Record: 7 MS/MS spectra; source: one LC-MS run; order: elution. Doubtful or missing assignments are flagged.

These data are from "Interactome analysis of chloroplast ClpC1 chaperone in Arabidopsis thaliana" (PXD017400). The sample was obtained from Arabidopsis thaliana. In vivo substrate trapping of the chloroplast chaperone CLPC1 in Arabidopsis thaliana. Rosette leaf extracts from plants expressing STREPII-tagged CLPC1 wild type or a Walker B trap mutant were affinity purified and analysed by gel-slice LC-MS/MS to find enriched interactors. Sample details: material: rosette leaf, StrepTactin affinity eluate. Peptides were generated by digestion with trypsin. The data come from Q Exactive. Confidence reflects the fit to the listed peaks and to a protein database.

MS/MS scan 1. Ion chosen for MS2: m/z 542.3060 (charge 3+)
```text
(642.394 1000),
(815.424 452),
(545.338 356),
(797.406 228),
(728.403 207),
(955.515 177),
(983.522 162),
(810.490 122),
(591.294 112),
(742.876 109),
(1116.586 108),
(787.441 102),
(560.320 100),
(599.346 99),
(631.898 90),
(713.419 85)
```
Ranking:
1. ESRLIESPAPGIISR - 90%
Elemental formula: C70H121N21O23
Share of listed intensity explained: 82%
Order taken from the database: E1-I5, G11-R15
Peak assignments:
```text
(642.394 1000) y6,
(815.424 452) b7,
(545.338 356) y5,
(797.406 228) b7-H2O,
(728.403 207) b6,
(955.515 177) a9,
(983.522 162) b9,
(810.490 122) y8,
(591.294 112) unassigned,
(742.876 109) unassigned,
(1116.586 108) unassigned,
(787.441 102) unassigned,
(560.320 100) unassigned,
(599.346 99) b5,
(631.898 90) unassigned,
(713.419 85) y7
```

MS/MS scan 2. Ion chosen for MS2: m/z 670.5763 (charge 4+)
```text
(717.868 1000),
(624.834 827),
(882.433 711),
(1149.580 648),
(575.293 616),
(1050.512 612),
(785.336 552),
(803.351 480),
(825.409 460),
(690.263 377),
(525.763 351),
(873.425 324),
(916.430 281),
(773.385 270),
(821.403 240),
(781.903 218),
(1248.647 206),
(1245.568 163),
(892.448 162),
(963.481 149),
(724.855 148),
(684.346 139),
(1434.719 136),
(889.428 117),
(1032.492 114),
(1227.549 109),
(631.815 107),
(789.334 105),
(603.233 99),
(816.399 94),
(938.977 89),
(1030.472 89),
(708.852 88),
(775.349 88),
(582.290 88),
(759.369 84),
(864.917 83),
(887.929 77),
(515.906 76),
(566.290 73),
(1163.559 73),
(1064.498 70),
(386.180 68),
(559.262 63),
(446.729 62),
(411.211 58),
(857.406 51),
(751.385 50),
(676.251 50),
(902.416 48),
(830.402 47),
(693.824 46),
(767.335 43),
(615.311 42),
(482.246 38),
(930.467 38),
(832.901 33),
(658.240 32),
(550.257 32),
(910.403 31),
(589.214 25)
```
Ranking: unknown

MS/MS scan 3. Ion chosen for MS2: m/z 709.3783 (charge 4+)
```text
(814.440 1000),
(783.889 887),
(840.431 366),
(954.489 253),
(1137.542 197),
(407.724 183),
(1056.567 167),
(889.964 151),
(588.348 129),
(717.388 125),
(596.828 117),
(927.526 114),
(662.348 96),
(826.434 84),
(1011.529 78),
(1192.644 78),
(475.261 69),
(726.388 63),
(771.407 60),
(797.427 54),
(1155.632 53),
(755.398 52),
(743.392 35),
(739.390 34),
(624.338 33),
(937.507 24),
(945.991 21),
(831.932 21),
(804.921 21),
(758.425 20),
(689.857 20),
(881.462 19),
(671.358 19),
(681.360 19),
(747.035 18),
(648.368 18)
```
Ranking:
1. GIMKPRPVSPEMQDIVELPEIARTQ - 90%
Elemental formula: C123H208N34O38S2
Share of listed intensity explained: 81%
Order taken from the database: G1-E11, Q13-D14, A22-Q25
Peak assignments:
```text
(814.440 1000) y7,
(783.889 887) b14++,
(840.431 366) b15++,
(954.489 253) b17++,
(1137.542 197) unassigned,
(407.724 183) y7++,
(1056.567 167) y9,
(889.964 151) b16++,
(588.348 129) y5,
(717.388 125) y6,
(596.828 117) b11++,
(927.526 114) y8,
(662.348 96) b12++,
(826.434 84) unassigned,
(1011.529 78) unassigned,
(1192.644 78) b11,
(475.261 69) y4,
(726.388 63) unassigned,
(771.407 60) unassigned,
(797.427 54) unassigned,
(1155.632 53) y10,
(755.398 52) unassigned,
(743.392 35) unassigned,
(739.390 34) unassigned,
(624.338 33) unassigned,
(937.507 24) unassigned,
(945.991 21) unassigned,
(831.932 21) unassigned,
(804.921 21) unassigned,
(758.425 20) unassigned,
(689.857 20) unassigned,
(881.462 19) b16-NH3++,
(671.358 19) unassigned,
(681.360 19) unassigned,
(747.035 18) unassigned,
(648.368 18) unassigned
```

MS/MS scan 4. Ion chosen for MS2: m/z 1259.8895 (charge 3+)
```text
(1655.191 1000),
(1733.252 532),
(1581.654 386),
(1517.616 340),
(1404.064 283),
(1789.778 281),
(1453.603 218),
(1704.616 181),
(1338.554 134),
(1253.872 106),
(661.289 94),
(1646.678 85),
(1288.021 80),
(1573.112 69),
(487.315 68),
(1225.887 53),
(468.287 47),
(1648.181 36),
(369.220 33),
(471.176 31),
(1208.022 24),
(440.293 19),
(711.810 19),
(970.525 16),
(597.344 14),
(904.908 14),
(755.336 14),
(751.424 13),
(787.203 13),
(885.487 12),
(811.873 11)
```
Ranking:
1. TPLGVFQQVMTC(+57.02)SSC(+57.02)NGTGEISTPC(+57.02)GTC(+57.02)SGDGRVR with an M+1 precursor - 99%
Elemental formula: C150H246N48O56S5
Share of listed intensity explained: 90%
Order taken from the database: T1-P2, S13-T18, G19-E20, P24-D31, G32-R35
Peak assignments:
```text
(1655.191 1000) y30++,
(1733.252 532) y32++,
(1581.654 386) y29++,
(1517.616 340) y28++,
(1404.064 283) y26++,
(1789.778 281) y33++,
(1453.603 218) y27++,
(1704.616 181) unassigned,
(1338.554 134) y25++,
(1253.872 106) precursor-NH3+++,
(661.289 94) y12++,
(1646.678 85) y30-NH3++,
(1288.021 80) y24++,
(1573.112 69) unassigned,
(487.315 68) y4,
(1225.887 53) unassigned,
(468.287 47) b5,
(1648.181 36) unassigned,
(369.220 33) b4,
(471.176 31) unassigned,
(1208.022 24) y23++,
(440.293 19) unassigned,
(711.810 19) y13++,
(970.525 16) b9,
(597.344 14) b6-H2O,
(904.908 14) y17++,
(755.336 14) y14++,
(751.424 13) unassigned,
(787.203 13) unassigned,
(885.487 12) unassigned,
(811.873 11) y15++
```

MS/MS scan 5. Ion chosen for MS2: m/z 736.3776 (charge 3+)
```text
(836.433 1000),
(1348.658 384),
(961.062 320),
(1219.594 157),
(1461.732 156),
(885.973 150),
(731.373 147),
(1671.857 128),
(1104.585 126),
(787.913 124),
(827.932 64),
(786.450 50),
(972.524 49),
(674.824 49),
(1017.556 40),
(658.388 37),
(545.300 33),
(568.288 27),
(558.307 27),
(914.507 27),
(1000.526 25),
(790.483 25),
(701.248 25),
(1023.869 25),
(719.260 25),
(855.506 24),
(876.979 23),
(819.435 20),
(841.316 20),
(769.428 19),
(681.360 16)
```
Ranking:
1. SYWVPLIEDSCKQILDAAR - 99%
Elemental formula: C99H155N25O30S
Share of listed intensity explained: 81%
Order taken from the database: S1-W3, C11-K12, L15-R19
Peak assignments:
```text
(836.433 1000) y15++,
(1348.658 384) y12,
(961.062 320) unassigned,
(1219.594 157) y11,
(1461.732 156) y13,
(885.973 150) y16++,
(731.373 147) y13++,
(1671.857 128) y15,
(1104.585 126) y10,
(787.913 124) y14++,
(827.932 64) y15-NH3++,
(786.450 50) y7,
(972.524 49) unassigned,
(674.824 49) y12++,
(1017.556 40) y9,
(658.388 37) y6,
(545.300 33) y5,
(568.288 27) unassigned,
(558.307 27) unassigned,
(914.507 27) unassigned,
(1000.526 25) y9-NH3,
(790.483 25) unassigned,
(701.248 25) unassigned,
(1023.869 25) unassigned,
(719.260 25) unassigned,
(855.506 24) unassigned,
(876.979 23) y16-H2O++,
(819.435 20) unassigned,
(841.316 20) unassigned,
(769.428 19) y7-NH3,
(681.360 16) unassigned
```

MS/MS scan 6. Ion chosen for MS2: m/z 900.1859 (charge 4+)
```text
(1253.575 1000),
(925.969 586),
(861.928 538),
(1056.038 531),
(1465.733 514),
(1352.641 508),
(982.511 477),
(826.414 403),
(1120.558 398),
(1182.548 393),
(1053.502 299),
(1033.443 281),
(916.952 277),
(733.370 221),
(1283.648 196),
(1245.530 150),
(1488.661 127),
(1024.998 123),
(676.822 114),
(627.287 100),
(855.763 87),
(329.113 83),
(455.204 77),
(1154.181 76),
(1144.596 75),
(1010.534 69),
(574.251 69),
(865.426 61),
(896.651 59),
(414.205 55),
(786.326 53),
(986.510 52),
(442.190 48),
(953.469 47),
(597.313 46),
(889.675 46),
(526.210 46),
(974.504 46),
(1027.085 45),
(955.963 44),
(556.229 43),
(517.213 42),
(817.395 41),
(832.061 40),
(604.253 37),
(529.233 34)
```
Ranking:
1. DGSSISGSGLGDPDLEFLQASVLVAETSMHYKMR - 90%
Elemental formula: C154H245N41O54S2
Share of listed intensity explained: 83%
Order taken from the database: D1-G7, S8-D12, P13-D14, S21-V22, T27-S28, M29-H30, Y31-R34
Peak assignments:
```text
(1253.575 1000) y10,
(925.969 586) y16++,
(861.928 538) y15++,
(1056.038 531) y18++,
(1465.733 514) y12,
(1352.641 508) y11,
(982.511 477) y17++,
(826.414 403) y14++,
(1120.558 398) y19++,
(1182.548 393) y9,
(1053.502 299) y8,
(1033.443 281) b12,
(916.952 277) y16-H2O++,
(733.370 221) y12++,
(1283.648 196) unassigned,
(1245.530 150) b14,
(1488.661 127) unassigned,
(1024.998 123) unassigned,
(676.822 114) y11++,
(627.287 100) y10++,
(855.763 87) y22+++,
(329.113 83) b4-H2O,
(455.204 77) unassigned,
(1154.181 76) unassigned,
(1144.596 75) unassigned,
(1010.534 69) unassigned,
(574.251 69) unassigned,
(865.426 61) y6,
(896.651 59) unassigned,
(414.205 55) unassigned,
(786.326 53) unassigned,
(986.510 52) unassigned,
(442.190 48) b5-H2O,
(953.469 47) unassigned,
(597.313 46) y4,
(889.675 46) unassigned,
(526.210 46) unassigned,
(974.504 46) unassigned,
(1027.085 45) unassigned,
(955.963 44) unassigned,
(556.229 43) unassigned,
(517.213 42) unassigned,
(817.395 41) unassigned,
(832.061 40) unassigned,
(604.253 37) b7,
(529.233 34) b6-H2O
```

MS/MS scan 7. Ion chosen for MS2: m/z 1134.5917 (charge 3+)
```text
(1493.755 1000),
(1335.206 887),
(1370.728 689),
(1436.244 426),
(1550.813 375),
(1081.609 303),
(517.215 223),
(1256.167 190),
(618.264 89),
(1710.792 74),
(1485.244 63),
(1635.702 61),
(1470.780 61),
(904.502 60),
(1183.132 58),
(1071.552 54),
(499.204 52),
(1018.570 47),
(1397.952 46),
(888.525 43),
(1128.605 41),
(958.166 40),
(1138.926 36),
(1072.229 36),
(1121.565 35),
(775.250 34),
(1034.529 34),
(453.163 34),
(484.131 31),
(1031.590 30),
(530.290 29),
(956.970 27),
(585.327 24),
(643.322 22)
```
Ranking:
1. STILDMAGTFSDKRLFFGGPLEEGLFLVSPR with an M+1 precursor - 90%
Elemental formula: C156H242N38O45S
Share of listed intensity explained: 72%
Order taken from the database: S1-L4, G8-T9, F10-D12, K13-F17, G18-P20, L21-E23, G24-R31
Peak assignments:
```text
(1493.755 1000) y27++,
(1335.206 887) y24++,
(1370.728 689) y25++,
(1436.244 426) y26++,
(1550.813 375) unassigned,
(1081.609 303) y19++,
(517.215 223) unassigned,
(1256.167 190) y22++,
(618.264 89) unassigned,
(1710.792 74) unassigned,
(1485.244 63) y27-NH3++,
(1635.702 61) unassigned,
(1470.780 61) y14,
(904.502 60) unassigned,
(1183.132 58) unassigned,
(1071.552 54) b20++,
(499.204 52) unassigned,
(1018.570 47) unassigned,
(1397.952 46) unassigned,
(888.525 43) y8,
(1128.605 41) unassigned,
(958.166 40) unassigned,
(1138.926 36) unassigned,
(1072.229 36) unassigned,
(1121.565 35) unassigned,
(775.250 34) unassigned,
(1034.529 34) unassigned,
(453.163 34) unassigned,
(484.131 31) unassigned,
(1031.590 30) unassigned,
(530.290 29) b5,
(956.970 27) b17-H2O++,
(585.327 24) unassigned,
(643.322 22) b6-H2O
```